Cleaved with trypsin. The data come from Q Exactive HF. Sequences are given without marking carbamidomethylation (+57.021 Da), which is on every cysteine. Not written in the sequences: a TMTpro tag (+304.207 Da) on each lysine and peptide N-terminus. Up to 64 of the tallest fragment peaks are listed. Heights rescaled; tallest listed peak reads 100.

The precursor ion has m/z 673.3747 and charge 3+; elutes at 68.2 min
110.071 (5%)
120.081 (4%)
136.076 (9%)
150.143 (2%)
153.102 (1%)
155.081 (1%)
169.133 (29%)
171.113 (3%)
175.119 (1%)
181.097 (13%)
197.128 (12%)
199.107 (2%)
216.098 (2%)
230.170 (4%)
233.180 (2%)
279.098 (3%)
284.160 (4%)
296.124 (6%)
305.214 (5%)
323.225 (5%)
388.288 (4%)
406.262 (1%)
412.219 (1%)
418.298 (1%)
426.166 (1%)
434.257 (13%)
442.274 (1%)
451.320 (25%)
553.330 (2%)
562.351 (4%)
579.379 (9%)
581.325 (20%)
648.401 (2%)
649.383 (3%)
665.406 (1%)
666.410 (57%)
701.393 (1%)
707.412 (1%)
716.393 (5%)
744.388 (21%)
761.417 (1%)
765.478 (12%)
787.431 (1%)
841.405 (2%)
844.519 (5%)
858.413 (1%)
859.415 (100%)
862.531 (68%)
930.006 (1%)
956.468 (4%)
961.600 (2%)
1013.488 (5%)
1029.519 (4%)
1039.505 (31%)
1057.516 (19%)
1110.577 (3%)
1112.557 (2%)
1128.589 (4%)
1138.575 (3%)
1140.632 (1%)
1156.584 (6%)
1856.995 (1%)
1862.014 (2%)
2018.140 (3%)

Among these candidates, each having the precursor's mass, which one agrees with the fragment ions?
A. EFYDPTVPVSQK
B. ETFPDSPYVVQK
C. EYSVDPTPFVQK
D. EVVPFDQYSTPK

Option A. The counts of b and y ions that match are 13 for A, 3 for B, 3 for C and 2 for D.

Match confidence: high, 99%
Peak labels: y1 = 451.320 | y2 = 579.379 | y3 = 666.410 | y4 = 765.478 | y5 = 862.531 | y6 = 961.600 | b1 = 434.257 | b2 = 581.325 | b3 = 744.388 | b4 = 859.415 | b5 = 956.468 | b6 = 1057.516 | b7 = 1156.584 | y2-17 = 562.351 | y3-18 = 648.401 | y3-17 = 649.383 | y5-18 = 844.519 | b4-18 = 841.405 | b6-18 = 1039.505 | b7-18 = 1138.575 | a1 = 406.262 | a2 = 553.330 | a3 = 716.393 | a6 = 1029.519 | a7 = 1128.589 | internal-VP-28 = 169.133 | internal-PT-28 = 171.113 | internal-PT-18 = 181.097 | internal-VP = 197.128 | internal-PT = 199.107 | internal-SQ = 216.098 | internal-YD = 279.098 | internal-PVS = 284.160 | internal-PVSQ = 412.219 | internal-FYD = 426.166 | imm F = 120.081 | imm Y = 136.076 | cleaved tag = 305.214